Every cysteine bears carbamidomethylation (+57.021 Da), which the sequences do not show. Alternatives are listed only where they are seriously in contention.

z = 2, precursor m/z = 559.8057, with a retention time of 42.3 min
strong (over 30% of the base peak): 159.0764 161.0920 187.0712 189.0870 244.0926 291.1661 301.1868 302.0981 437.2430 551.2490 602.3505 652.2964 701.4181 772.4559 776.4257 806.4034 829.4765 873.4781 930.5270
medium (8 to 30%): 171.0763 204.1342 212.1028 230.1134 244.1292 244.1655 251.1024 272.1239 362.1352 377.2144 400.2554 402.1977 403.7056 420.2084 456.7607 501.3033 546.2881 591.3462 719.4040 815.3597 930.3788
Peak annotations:
244.1655 → y2
301.1868 → y3
400.2554 → y4
501.3033 → y5
602.3505 → y6
701.4181 → y7
772.4559 → y8
829.4765 → y9
930.5270 → y10
189.0870 → b2
456.7607 → y10-18^2
171.0763 → b2-18
272.1239 → b3-18
161.0920 → a2
159.0764 → internal TG
212.1028 → internal TGA-18
230.1134 → internal TGA
Leading candidate: TSTGAVTTVGPK (99%)
Modified residues: none
Monoisotopic mass: 1117.5979 Da
Precursor mass error: -0.9 ppm
Matched intensity: 53%
Bonds covered: 9 of 11
From protein: Penicillin-binding protein 1A (mrca, Q5LQA6)
Measured neutral mass: 1117.597 Da
Another precursor seems to contribute: GEDYTMESGK, charge 2, m/z 558.73; its peaks: b2 187.0712, y2 204.1342, y3 291.1661, b3 302.0981, y4 420.2084, y5 551.2490, y6 652.2964, y7 815.3597

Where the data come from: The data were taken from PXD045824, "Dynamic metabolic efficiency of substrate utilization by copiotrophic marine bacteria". The study covers Alteromonas macleodii and Ruegeria pomeroyi DSS-3. Experimental condition: strain: DSS-3; material: cells; medium: acetate. The digesting enzyme was trypsin. Instrument for these spectra: Orbitrap Fusion.